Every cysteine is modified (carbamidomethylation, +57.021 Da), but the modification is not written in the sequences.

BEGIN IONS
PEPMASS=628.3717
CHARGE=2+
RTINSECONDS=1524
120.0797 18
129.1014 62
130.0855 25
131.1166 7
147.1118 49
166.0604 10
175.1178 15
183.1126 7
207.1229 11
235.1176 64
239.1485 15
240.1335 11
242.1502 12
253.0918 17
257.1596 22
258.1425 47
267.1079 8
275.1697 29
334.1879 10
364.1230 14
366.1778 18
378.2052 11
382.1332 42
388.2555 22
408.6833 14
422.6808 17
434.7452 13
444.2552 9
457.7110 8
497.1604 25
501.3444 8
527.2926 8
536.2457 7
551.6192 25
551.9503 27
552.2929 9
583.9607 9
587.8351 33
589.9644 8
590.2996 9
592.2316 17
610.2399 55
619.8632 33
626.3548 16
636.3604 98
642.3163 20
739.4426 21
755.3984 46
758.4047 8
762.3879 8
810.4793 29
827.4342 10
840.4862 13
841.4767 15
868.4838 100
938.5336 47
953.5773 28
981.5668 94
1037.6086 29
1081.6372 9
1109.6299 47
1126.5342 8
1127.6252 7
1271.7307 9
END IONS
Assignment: VREQELLLQK [almost certain]
Mods: none | Molecular formula: C55H98N16O17 | Theoretical neutral mass: 1254.7296 Da | Error: -0.6 ppm | Explained intensity: 42% | Backbone bonds with an ion: 5 of 9 | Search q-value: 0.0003 | Source protein: GYF domain-containing protein gyf-1 (gyf-1, Q09237) | Protein positions: 617-626 | Measured neutral mass: 1254.729 Da
Explained peaks: {"129.1014": "y1-H2O+", "130.0855": "y1-NH3+", "147.1118": "y1+", "239.1485": "b2-NH3+", "257.1596": "y2-H2O+", "258.1425": "y2-NH3+", "275.1697": "y2+", "378.2052": "b6++", "388.2555": "y3+", "434.7452": "b7++", "642.3163": "b5+", "755.3984": "b6+", "840.4862": "a7+", "868.4838": "b7+", "953.5773": "a8+", "981.5668": "b8+", "1081.6372": "a9+", "1109.6299": "b9+"}

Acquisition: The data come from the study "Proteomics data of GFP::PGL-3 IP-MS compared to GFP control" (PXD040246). The origin of the sample is Caenorhabditis elegans. Experimental condition: material: embryos; treatment: heat stress (26 °C); extract: GFP-Trap immunoprecipitation. Peptides were generated by digestion with trypsin. The instrument in this experiment was Orbitrap Exploris 480; ions were fragmented by HCD.